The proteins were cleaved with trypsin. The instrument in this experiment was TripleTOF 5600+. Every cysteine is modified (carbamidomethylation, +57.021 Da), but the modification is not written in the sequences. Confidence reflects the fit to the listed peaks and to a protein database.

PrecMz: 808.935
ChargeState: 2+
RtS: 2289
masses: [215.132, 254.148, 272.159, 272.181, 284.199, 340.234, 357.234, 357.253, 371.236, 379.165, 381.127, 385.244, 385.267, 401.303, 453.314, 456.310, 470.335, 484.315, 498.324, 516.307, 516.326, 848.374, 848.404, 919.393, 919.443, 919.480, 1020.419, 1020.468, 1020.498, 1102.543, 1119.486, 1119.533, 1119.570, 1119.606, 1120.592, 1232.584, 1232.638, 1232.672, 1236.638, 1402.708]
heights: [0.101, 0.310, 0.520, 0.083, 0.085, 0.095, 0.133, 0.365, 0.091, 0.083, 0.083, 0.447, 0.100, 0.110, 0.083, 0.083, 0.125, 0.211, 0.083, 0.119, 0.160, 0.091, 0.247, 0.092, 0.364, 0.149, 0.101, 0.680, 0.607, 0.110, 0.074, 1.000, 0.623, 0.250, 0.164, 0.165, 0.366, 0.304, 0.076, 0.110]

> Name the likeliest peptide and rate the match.
ITGLLVTACGDDIIR
Probability: 99%

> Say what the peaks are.
b3-H2O (254.148), b3 (272.159), b4 (385.244), b5 (498.324), y4 (516.307), y7 (848.404), y8 (919.443), y9 (1020.468), y10 (1119.533), y11 (1232.638), y13 (1402.708)

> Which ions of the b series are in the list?
b3, b4 and b5.

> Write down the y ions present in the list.
y4, y7, y8, y9, y10, y11 and y13.

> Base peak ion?
What appears at m/z 1119.533 is y10, namely the last 10 residues (VTACGDDIIR), charge 1+.

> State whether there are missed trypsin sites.
It has none.